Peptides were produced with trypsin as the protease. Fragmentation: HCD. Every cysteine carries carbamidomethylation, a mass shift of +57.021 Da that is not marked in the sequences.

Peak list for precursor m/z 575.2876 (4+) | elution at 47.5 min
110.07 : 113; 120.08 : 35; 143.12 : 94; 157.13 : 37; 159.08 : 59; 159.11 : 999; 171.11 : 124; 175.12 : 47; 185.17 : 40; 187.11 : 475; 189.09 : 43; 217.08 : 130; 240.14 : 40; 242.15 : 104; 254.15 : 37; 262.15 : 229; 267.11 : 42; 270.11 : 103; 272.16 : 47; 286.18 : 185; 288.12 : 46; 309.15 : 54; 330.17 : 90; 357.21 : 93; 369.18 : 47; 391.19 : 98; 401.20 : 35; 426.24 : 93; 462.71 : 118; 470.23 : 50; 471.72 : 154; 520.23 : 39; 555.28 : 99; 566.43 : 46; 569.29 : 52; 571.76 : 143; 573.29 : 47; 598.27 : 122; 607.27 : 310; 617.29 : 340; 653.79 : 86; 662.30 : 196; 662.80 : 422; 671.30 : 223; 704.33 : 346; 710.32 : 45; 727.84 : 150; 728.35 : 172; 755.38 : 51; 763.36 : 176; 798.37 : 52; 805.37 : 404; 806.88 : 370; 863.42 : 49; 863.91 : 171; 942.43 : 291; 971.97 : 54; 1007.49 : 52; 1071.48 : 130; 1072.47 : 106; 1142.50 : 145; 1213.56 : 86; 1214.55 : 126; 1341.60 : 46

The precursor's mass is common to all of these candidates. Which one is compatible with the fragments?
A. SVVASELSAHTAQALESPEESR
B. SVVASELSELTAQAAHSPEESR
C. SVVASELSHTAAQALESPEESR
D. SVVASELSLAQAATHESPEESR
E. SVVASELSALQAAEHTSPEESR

Pick E, SVVASELSALQAAEHTSPEESR. Matched fragment ions of the b and y series: 15 for A, 14 for B, 14 for C, 21 for D and 25 for E.

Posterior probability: 99%
Fragment annotation:
* 110.07 = Imm-H
* 143.12 = VA-CO internal
* 159.08 = AS internal
* 159.11 = a(2)
* 171.11 = VA internal
* 175.12 = y(1)
* 187.11 = b(2)
* 189.09 = TS internal
* 217.08 = SE internal
* 242.15 = LQ internal
* 254.15 = LSA-H2O internal
* 262.15 = y(2)
* 267.11 = EH internal
* 270.11 = ASE-H2O internal
* 272.16 = LSA internal
* 286.18 = b(3)
* 288.12 = ASE internal
* 309.15 = y(5) 2+
* 330.17 = SEL internal
* 357.21 = b(4)
* 391.19 = y(3)
* 401.20 = ASEL internal
* 426.24 = b(5)-H2O
* 462.71 = y(8)-H2O 2+
* 471.72 = y(8) 2+
* 520.23 = y(4)
* 555.28 = b(6)-H2O
* 571.76 = y(10) 2+
* 573.29 = b(6)
* 598.27 = y(11)-H2O 2+
* 607.27 = y(11) 2+
* 617.29 = y(5)
* 662.30 = y(12)-H2O 2+
* 662.80 = y(12)-NH3 2+
* 671.30 = y(12) 2+
* 704.33 = y(6)
* 727.84 = y(13) 2+
* 728.35 = y(13) 2+ iso1
* 763.36 = y(14) 2+
* 798.37 = y(15)-NH3 2+
* 805.37 = y(7)
* 806.88 = y(15) 2+
* 863.42 = y(16) 2+
* 942.43 = y(8)
* 1071.48 = y(9)
* 1142.50 = y(10)
* 1213.56 = y(11)
* 1341.60 = y(12)